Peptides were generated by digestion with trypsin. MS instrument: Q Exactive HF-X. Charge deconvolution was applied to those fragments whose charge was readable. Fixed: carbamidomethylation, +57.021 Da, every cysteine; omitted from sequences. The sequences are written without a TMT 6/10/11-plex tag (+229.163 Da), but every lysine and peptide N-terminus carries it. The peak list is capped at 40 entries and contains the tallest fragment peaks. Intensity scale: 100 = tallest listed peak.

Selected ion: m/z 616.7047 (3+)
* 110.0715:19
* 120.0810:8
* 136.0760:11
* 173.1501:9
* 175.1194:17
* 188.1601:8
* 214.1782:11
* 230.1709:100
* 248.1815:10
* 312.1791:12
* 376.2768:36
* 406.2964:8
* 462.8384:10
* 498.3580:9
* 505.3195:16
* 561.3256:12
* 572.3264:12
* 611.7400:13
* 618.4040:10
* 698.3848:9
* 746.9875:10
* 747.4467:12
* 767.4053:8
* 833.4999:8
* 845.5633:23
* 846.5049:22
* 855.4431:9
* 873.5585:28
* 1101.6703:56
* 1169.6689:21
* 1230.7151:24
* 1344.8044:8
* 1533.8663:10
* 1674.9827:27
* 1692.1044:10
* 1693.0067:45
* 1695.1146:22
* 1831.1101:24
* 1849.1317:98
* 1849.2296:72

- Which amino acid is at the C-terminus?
  Lysine (K)

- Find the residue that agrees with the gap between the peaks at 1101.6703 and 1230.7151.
  Measured gap 129.0448 versus residue mass 129.0426: a match to glutamate (E).

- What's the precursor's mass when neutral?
  1847.092 Da, obtained as 3 × (m/z − 1.00728).

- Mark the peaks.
  230.1709 is tag ion; 376.2768 is y1; 505.3195 is y2; 618.4040 is y3; 747.4467 is y4; 845.5633 is a4; 873.5585 is b4; 1101.6703 is b6; 1230.7151 is b7

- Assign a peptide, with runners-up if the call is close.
  KTGQLDELEK
Assignment confidence: 99%

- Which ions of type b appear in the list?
  b4, b6 and b7.

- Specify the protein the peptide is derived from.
  Mothers against decapentaplegic homolog 3 (SMAD3, P84022), residues 44 to 53.

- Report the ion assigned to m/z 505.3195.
  Identity of m/z 505.3195: y2 - the last 2 residues (EK), charge 1+.